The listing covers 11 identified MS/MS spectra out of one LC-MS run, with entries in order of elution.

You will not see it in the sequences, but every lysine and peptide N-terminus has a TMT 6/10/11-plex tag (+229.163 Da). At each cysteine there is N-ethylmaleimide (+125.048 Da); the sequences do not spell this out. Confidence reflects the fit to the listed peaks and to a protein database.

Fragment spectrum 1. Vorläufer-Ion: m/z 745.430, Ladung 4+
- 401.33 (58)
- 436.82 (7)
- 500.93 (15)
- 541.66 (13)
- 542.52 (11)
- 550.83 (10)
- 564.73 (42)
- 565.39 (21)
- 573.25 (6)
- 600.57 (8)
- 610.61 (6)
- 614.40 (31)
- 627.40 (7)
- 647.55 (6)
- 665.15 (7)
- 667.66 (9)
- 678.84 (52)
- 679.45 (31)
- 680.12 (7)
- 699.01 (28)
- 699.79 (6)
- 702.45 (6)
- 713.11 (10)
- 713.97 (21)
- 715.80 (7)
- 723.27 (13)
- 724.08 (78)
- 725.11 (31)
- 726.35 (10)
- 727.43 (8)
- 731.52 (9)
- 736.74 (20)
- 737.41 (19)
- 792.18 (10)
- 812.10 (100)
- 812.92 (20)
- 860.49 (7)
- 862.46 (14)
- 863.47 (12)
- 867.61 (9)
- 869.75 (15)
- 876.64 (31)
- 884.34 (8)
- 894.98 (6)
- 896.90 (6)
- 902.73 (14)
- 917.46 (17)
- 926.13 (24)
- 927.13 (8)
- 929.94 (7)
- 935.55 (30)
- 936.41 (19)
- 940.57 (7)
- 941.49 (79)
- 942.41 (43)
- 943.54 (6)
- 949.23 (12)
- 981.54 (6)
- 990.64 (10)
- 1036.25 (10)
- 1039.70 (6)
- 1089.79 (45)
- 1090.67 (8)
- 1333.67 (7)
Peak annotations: 401.33 [b3++], 436.82 [b4++], 500.93 [b5++], 564.73 [b6++], 614.40 [b7++], 678.84 [b8++], 699.01 [y11++], 792.18 [b10++], 812.10 [y13++], 867.61 [y14-H2O++], 869.75 [b18+++], 876.64 [y14++], 884.34 [b12++ or y20+++], 902.73 [b19+++], 926.13 [y15++], 935.55 [b20+++], 949.23 [b13++], 1089.79 [y18++]
Candidates:
#1 VKDAQQVEPEGQEKPSPAVVR, probability 0.99
Modifications: only the fixed ones
Explained intensity: 44%
Protein match: Protein PRRC2C (Prrc2c, Q3TLH4)

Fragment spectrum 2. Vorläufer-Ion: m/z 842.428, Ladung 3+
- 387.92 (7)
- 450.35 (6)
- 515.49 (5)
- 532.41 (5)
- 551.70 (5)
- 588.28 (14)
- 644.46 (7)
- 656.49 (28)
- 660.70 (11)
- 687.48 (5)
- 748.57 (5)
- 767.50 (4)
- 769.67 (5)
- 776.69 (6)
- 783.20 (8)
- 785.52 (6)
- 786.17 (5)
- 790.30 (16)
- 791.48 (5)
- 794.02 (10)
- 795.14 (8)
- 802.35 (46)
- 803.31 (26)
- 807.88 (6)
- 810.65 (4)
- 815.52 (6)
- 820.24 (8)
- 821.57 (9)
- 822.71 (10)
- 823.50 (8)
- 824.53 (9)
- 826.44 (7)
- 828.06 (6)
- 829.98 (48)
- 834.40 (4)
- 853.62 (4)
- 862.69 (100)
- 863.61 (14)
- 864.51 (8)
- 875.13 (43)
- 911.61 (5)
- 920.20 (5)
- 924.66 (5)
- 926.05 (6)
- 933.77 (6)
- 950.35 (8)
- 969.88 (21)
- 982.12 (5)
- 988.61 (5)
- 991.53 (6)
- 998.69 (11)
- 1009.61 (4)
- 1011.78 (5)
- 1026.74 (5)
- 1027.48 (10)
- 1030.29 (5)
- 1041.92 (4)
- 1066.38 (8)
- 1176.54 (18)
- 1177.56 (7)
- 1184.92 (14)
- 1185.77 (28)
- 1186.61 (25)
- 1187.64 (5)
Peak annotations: 532.41 [y2+], 588.28 [b3+], 687.48 [b4+], 748.57 [y11++], 802.35 [b5+], 803.31 [b5+ M+1], 862.69 [y13++], 920.20 [y14++], 969.88 [y15++], 1027.48 [y16++], 1176.54 [b17++]
Candidates:
#1 NEDVDPMAASAEYELEKR, probability 0.99
Modifications: only the fixed ones
Explained intensity: 34%
Protein match: Neurabin-2 (Ppp1r9b, Q6R891)

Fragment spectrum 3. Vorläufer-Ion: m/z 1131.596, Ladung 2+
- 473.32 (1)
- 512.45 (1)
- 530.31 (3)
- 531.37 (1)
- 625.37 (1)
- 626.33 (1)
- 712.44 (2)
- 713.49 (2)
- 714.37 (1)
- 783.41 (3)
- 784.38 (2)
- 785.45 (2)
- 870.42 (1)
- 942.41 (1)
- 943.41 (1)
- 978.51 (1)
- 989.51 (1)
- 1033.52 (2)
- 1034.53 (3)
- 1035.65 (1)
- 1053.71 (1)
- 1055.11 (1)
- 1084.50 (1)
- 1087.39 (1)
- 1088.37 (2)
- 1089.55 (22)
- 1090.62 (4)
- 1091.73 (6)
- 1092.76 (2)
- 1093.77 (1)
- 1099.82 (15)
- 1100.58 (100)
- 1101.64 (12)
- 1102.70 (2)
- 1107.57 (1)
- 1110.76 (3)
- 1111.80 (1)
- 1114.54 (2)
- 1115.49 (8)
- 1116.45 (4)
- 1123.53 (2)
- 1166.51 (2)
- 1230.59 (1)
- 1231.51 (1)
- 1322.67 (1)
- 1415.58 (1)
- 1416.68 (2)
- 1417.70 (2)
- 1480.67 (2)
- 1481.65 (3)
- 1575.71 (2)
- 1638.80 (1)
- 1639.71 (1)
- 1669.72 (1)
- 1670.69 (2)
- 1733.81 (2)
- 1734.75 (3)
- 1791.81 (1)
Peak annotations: 530.31 [y3+], 531.37 [y3+ M+1], 783.41 [b6+], 1114.54 [b9+]
Candidates:
#1 GPQISAPSM[+15.9949]DFNLEGPK, probability 0.90
Modifications: oxidation on M9
Explained intensity: 4%
Protein match: AHNAK nucleoprotein (Ahnak, E9Q616)

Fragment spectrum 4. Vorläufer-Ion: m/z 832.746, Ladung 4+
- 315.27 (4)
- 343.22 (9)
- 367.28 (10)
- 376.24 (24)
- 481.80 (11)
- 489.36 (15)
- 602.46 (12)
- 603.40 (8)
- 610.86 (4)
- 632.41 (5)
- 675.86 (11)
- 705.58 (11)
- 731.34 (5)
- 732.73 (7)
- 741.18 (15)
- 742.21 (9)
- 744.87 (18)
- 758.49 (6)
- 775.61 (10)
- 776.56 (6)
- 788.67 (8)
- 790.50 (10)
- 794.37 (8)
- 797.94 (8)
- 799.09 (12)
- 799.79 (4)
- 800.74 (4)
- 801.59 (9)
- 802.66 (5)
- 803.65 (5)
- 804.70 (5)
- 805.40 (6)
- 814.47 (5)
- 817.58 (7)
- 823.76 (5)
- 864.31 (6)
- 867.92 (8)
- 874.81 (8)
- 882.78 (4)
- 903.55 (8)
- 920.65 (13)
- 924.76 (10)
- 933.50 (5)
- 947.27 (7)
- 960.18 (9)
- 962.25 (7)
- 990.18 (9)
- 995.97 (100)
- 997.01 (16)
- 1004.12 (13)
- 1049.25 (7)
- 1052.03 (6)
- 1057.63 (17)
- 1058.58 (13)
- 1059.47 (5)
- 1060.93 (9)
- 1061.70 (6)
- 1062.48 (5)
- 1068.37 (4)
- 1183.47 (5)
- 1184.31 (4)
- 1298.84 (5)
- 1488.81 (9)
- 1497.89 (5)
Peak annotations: 315.27 [a1+], 343.22 [b1+], 367.28 [y2++], 376.24 [y1+], 481.80 [y4++], 632.41 [y6++], 705.58 [b9++], 741.18 [b10++], 744.87 [y9++], 790.50 [b11++ or b6-H2O+], 797.94 [y15+++], 801.59 [y10++], 864.31 [b12++], 920.65 [b13++], 924.76 [y12++], 960.18 [y13++ or b14-H2O++], 995.97 [y21+++ or b15-H2O++], 1488.81 [y9+]
Candidates:
#1 IPAVVVEKDAVFIPAGWDNDKK, probability 0.99
Modifications: only the fixed ones
Explained intensity: 45%
Protein match: Cytoplasmic dynein 1 light intermediate chain 1 (Dync1li1, Q8R1Q8)

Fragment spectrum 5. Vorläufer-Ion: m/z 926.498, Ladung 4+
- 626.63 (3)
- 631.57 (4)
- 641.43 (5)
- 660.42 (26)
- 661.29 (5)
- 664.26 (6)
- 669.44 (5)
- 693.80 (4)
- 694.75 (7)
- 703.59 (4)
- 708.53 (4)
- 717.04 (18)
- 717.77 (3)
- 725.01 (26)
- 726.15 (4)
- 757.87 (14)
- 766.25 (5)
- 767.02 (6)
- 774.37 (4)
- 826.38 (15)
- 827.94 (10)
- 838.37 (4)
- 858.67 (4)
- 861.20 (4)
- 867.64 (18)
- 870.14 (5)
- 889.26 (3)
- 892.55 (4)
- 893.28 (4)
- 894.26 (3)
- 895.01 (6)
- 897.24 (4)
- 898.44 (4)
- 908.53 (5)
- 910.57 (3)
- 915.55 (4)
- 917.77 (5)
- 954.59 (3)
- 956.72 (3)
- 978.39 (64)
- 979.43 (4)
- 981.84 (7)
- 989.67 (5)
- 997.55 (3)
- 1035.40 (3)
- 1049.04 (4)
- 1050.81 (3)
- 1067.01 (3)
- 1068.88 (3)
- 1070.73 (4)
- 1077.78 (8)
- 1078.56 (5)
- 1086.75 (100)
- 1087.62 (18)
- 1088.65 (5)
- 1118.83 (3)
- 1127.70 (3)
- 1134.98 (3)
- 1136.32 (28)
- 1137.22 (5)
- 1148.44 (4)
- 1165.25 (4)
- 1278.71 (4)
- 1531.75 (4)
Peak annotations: 660.42 [b9++], 664.26 [b4+], 717.04 [b10++], 725.01 [y17+++], 757.87 [y18+++], 867.64 [y13++], 892.55 [b5+], 1077.78 [y17-H2O++], 1086.75 [y17++], 1136.32 [y18++], 1148.44 [b7+], 1531.75 [b11+]
Candidates:
#1 YASICQQNGIVPIVEPEILPDGDHDLKR, probability 0.90
Modifications: only the fixed ones
Explained intensity: 45%

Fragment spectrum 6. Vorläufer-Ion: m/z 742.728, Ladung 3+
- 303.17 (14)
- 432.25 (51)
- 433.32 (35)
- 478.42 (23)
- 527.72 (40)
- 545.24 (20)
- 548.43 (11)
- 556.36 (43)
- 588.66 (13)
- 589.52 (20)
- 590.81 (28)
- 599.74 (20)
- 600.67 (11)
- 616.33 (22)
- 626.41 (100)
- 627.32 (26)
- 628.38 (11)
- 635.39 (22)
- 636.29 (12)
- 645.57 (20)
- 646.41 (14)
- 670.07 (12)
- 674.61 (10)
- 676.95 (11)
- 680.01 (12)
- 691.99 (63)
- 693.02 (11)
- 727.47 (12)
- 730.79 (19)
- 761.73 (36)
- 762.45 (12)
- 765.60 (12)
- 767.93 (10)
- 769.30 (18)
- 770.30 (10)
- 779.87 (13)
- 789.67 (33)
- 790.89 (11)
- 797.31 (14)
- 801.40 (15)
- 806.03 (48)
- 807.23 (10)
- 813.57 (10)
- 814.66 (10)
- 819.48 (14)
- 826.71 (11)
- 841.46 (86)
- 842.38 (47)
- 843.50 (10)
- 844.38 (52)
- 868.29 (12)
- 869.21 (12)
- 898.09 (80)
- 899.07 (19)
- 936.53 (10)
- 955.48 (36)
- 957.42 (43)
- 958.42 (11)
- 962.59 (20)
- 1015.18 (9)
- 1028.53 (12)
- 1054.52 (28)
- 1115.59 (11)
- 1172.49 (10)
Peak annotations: 303.17 [y2+], 432.25 [y3+], 545.24 [y4+ or b3+], 556.36 [b9++], 590.81 [b10-H2O++], 599.74 [b10++], 616.33 [y5+], 626.41 [b11-H2O++], 635.39 [b11++], 691.99 [b12++], 806.03 [b13++], 841.46 [y15++ or b14++], 844.38 [y6+], 898.09 [b15++], 955.48 [b7+], 957.42 [y7+], 958.42 [y7+ M+1], 962.59 [b16++], 1028.53 [y8+], 1054.52 [b8+], 1115.59 [y9+], 1172.49 [y10+]
Candidates:
#1 GEETPVIVGSALCALEQR, probability 0.99
Modifications: only the fixed ones
Explained intensity: 55%
Protein match: Elongation factor Tu, mitochondrial (Tufm, Q8BFR5)

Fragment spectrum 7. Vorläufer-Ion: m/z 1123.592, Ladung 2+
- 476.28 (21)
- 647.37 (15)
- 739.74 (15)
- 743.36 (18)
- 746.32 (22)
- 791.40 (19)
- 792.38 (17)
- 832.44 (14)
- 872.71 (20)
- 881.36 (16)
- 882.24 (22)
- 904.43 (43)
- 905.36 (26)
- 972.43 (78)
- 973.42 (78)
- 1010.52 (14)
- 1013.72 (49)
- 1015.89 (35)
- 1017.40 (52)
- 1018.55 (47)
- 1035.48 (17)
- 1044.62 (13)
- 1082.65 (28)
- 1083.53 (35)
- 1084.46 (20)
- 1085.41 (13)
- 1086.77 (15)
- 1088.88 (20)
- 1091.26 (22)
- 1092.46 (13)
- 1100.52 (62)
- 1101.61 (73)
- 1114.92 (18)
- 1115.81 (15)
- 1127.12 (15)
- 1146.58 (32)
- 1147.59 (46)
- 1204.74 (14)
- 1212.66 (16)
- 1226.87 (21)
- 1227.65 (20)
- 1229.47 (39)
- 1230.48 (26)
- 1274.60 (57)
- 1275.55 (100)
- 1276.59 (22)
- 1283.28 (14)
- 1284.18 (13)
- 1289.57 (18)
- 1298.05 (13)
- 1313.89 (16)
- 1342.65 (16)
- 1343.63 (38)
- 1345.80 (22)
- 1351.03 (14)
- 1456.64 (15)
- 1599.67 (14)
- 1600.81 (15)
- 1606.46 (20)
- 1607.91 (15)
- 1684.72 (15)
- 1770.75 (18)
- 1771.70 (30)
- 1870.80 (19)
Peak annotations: 476.28 [b2+], 647.37 [y7+], 746.32 [y8+], 791.40 [b4+], 904.43 [b5+], 905.36 [b5+ M+1], 972.43 [y10+], 1017.40 [b6+], 1100.52 [y11+], 1146.58 [b7+], 1229.47 [y12+], 1230.48 [y12+ M+1], 1274.60 [b8+], 1342.65 [y13+], 1599.67 [b11+], 1600.81 [b11+ M+1], 1770.75 [y16+]
Candidates:
#1 FVSCLLEQPEVSVTGAGR, probability 0.90
Modifications: only the fixed ones
Explained intensity: 32%
Protein match: Rab3 GTPase-activating protein catalytic subunit (Rab3gap1, Q80UJ7)

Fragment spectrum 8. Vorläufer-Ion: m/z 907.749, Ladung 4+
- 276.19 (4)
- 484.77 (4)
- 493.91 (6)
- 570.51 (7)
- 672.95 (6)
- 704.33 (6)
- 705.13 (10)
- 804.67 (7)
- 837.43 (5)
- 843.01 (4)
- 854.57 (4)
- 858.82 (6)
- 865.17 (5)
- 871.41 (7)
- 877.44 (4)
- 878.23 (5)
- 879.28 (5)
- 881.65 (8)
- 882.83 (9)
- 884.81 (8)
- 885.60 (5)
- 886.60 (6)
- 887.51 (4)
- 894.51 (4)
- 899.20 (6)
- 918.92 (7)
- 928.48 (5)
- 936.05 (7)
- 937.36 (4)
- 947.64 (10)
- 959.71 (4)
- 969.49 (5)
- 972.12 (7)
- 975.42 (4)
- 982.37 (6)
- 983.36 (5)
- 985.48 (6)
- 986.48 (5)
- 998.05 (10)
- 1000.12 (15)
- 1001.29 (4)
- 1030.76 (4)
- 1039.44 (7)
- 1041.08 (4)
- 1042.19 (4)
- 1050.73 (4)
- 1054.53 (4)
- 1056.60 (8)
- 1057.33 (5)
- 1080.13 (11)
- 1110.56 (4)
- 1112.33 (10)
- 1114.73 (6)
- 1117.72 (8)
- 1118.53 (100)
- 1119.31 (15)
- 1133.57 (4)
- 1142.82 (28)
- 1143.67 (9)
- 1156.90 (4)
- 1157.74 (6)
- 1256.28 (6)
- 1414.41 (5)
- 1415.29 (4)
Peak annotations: 276.19 [y2+], 570.51 [b4+], 705.13 [y18+++], 881.65 [y23+++], 936.05 [y15++], 947.64 [b23+++], 1000.12 [y17++], 1056.60 [y18++], 1080.13 [b28+++], 1117.72 [b9+], 1118.53 [b29+++], 1142.82 [y20++], 1256.28 [y22++]
Candidates:
#1 VLAGPFATMNLGDLGAEVIKVERPGAGDDTR, probability 0.90
Modifications: only the fixed ones
Explained intensity: 43%
Protein match: Succinyl-CoA:glutarate CoA-transferase (Sugct, Q7TNE1)

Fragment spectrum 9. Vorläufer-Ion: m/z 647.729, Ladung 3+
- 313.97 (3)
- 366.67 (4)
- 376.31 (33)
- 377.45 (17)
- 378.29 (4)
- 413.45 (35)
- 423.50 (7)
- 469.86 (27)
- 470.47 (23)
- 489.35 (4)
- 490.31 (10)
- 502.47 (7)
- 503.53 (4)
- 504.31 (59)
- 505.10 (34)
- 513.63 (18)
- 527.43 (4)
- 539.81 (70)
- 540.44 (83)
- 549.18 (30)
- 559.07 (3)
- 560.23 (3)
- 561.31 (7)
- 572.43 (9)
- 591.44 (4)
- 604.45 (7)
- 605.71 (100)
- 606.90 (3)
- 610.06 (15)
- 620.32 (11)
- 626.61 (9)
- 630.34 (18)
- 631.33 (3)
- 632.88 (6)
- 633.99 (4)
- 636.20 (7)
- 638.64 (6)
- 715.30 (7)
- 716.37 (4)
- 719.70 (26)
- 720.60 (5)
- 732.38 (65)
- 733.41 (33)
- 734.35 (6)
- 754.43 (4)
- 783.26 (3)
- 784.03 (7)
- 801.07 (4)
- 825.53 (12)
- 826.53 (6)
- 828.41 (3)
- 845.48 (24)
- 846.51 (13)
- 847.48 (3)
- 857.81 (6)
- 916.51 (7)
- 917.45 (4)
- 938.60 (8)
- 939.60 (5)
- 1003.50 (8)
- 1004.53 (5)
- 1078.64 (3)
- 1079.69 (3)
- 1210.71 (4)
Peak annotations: 366.67 [y3++], 376.31 [y1+], 413.45 [b6++], 469.86 [b7++], 502.47 [y6++], 504.31 [y2+], 513.63 [b8++], 527.43 [b3+], 539.81 [b9-H2O++], 549.18 [b9++], 605.71 [b10++], 719.70 [b11++], 732.38 [y3+], 733.41 [y3+ M+1], 754.43 [b5+], 825.53 [b6+], 826.53 [b6+ M+1], 828.41 [y4-NH3+], 845.48 [y4+], 846.51 [y4+ M+1], 916.51 [y5+], 917.45 [y5+ M+1], 938.60 [b7+], 939.60 [b7+ M+1], 1003.50 [y6+], 1004.53 [y6+ M+1], 1078.64 [b9-H2O+], 1079.69 [b9-NH3+]
Candidates:
#1 VVVVQAISALCQK, probability 0.99
Modifications: only the fixed ones
Explained intensity: 63%
Protein match: Coatomer subunit gamma-1 (Copg1, Q9QZE5)

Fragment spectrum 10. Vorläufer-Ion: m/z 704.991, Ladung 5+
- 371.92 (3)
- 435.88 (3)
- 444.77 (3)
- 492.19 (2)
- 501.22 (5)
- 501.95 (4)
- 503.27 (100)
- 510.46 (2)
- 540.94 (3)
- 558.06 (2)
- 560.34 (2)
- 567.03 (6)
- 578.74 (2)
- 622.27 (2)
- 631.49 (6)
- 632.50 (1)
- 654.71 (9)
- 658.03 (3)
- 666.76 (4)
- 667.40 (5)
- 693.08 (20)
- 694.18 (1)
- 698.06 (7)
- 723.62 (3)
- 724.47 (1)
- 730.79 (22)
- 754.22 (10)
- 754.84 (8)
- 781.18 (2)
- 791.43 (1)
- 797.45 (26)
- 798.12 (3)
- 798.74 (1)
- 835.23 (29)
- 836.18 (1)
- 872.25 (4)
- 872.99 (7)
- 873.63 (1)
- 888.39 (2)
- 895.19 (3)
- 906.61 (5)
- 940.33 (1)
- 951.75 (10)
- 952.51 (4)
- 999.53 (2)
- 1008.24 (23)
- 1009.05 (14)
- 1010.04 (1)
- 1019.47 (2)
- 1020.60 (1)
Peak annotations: 371.92 [y4++], 654.71 [y14+++], 693.08 [y15+++], 730.79 [y16+++], 754.22 [y11++ or y17+++], 797.45 [y18+++], 835.23 [y19+++], 895.19 [b15++], 951.75 [b16++], 1008.24 [b17++]
Candidates:
#1 DGSASGTTLLEALDCILPPTRPTDKPLR, probability 0.90
Modifications: only the fixed ones
Explained intensity: 40%
Protein match: Elongation factor 1-alpha 1 (Eef1a1, P10126)

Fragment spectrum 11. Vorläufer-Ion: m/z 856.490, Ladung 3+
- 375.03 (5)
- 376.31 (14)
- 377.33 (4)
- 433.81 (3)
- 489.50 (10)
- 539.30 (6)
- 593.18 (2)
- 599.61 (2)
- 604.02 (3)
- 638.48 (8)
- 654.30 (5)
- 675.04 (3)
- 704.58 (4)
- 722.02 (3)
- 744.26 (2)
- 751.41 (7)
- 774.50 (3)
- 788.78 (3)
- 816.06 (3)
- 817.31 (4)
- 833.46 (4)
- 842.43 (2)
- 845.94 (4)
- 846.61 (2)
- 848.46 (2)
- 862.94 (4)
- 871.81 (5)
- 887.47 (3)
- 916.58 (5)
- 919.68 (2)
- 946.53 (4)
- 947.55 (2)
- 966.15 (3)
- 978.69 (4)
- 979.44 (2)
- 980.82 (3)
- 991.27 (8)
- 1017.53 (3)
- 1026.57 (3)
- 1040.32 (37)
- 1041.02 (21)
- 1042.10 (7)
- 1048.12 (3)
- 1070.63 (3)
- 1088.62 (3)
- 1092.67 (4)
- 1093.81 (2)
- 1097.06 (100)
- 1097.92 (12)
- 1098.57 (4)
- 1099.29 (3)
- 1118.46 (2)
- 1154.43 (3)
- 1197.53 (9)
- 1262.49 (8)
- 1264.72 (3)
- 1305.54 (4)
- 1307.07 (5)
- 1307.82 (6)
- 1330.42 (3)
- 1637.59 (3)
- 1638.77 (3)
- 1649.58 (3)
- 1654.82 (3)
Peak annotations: 376.31 [y1+], 377.33 [y1+ M+1], 489.50 [y2+], 539.30 [b3+], 604.02 [b10++], 638.48 [b4+], 751.41 [b5+], 978.69 [b8+], 1040.32 [b17++], 1097.06 [b18++], 1262.49 [y8+]
Candidates:
#1 LPVVIGGLLDVDCSEDVIK, probability 0.90
Modifications: only the fixed ones
Explained intensity: 48%

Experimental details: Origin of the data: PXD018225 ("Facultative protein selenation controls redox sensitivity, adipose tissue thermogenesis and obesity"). Taxon: Mus musculus. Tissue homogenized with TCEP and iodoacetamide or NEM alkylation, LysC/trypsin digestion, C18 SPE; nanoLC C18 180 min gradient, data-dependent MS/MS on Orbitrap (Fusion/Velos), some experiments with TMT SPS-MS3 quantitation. Protein digestion was performed with trypsin. MS/MS on LTQ Orbitrap Velos, fragmentation by CID. MS2 resolution: low (0.5 m/z tolerance).